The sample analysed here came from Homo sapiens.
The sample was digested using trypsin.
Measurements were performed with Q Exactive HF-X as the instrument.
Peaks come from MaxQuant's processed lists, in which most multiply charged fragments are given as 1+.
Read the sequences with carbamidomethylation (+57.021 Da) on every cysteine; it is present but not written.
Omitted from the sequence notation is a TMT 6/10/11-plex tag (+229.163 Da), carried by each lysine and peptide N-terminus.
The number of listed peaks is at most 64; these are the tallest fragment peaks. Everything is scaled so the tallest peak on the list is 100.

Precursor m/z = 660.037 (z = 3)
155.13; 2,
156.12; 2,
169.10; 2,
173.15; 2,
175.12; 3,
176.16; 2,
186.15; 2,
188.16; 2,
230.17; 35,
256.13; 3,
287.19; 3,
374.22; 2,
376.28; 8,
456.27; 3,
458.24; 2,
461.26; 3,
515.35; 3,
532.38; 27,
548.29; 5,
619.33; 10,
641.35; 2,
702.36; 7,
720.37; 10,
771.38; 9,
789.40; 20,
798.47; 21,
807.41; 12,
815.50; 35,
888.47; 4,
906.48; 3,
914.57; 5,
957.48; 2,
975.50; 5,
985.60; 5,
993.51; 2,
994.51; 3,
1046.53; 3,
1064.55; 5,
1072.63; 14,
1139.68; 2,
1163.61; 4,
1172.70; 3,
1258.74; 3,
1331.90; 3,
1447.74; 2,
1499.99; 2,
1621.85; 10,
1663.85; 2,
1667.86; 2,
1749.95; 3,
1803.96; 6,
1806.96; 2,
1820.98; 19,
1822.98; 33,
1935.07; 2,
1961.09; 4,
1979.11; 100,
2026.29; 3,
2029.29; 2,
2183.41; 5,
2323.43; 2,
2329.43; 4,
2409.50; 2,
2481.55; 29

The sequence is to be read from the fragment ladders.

With a charge of 3+, the precursor at m/z 660.037 amounts to 1977.089 Da as a neutral molecule.

The y-ion series, read from the C-terminus, with a start of 19.018 (water plus a proton):
y1 376.28: +357.26 = K(+229.16)
y2 532.38: +156.10 = R
y(n) 815.50: +283.12 = a gap consistent with P + W
y(n) 914.57: +99.07 = V
y(n) 985.60: +71.03 = A
y(n) 1072.63: +87.03 = S
y(n) 1258.74: +186.11 = a gap consistent with S + V
Between the last y ion and the whole peptide (MH+): 719.36 = residues not identified by this step

b ions, from the N-terminus, starting at a proton (1.007):
b1 287.19: +286.18 = G with the terminal +229.16
b2 374.22: +87.03 = S
b3 461.26: +87.04 = S
b4 548.29: +87.03 = S
b5 619.33: +71.04 = A
b6 720.37: +101.04 = T
b7 807.41: +87.04 = S
b8 906.48: +99.07 = V
b9 993.51: +87.03 = S
b10 1064.55: +71.04 = A
b11 1163.61: +99.06 = V

Partial sequence: GSSSATSVSAV(283.12 Da)RK.

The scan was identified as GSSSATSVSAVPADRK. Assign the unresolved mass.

Gap 283.12 -> PAD (283.117)
Total: 1977.090 Da calculated, 1977.089 Da from the precursor.

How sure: 99%
Peak identities: y1 = 376.28 | y2 = 532.38 | y5 = 815.50 | y6 = 914.57 | y7 = 985.60 | y8 = 1072.63 | y10 = 1258.74 | b1 = 287.19 | b2 = 374.22 | b3 = 461.26 | b4 = 548.29 | b5 = 619.33 | b6 = 720.37 | b7 = 807.41 | b8 = 906.48 | b9 = 993.51 | b10 = 1064.55 | b11 = 1163.61 | y2-17 = 515.35 | y5-17 = 798.47 | b6-18 = 702.36 | b7-18 = 789.40 | b8-18 = 888.47 | b9-18 = 975.50 | b10-18 = 1046.53 | internal PA = 169.10 | whole tag = 230.17